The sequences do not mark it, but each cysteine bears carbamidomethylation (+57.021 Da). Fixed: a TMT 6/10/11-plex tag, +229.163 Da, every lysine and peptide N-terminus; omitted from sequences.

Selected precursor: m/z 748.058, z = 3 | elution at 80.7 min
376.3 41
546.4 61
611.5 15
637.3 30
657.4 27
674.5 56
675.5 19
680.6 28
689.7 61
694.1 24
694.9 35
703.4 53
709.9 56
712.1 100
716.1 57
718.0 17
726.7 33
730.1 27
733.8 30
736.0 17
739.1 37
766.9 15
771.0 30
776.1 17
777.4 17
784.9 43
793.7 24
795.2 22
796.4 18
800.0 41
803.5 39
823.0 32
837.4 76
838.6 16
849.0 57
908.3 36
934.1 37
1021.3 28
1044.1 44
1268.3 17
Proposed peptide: YEDASLICSHYQGIK 99%
Modified residues: only the fixed ones; Matched intensity: 46%; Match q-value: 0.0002; Protein: Protein GREB1 (GREB1, Q4ZG55); Organism: Homo sapiens; Precursor neutral mass: 2241.152 Da; Residues the ladder does not order: Y1-D3, A4-S5, C8-H10, G13-I14
Labelled peaks: 376.3 -> y1, 546.4 -> y3, 611.5 -> y8++, 637.3 -> b3, 657.4 -> y4-NH3, 674.5 -> y4, 675.5 -> y4 isotope, 703.4 -> b10++, 776.1 -> b11-H2O++, 777.4 -> b5-H2O, 784.9 -> b11++, 795.2 -> b5, 803.5 -> y12++, 837.4 -> y5, 838.6 -> y5 isotope, 849.0 -> b12++, 934.1 -> b14++, 1021.3 -> b7

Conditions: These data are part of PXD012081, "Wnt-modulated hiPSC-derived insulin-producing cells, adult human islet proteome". Origin (species): Homo sapiens. The digest was prepared with trypsin. Spectra were recorded on Orbitrap Fusion using CID fragmentation. The fragment scans are low resolution (about ±0.5 m/z).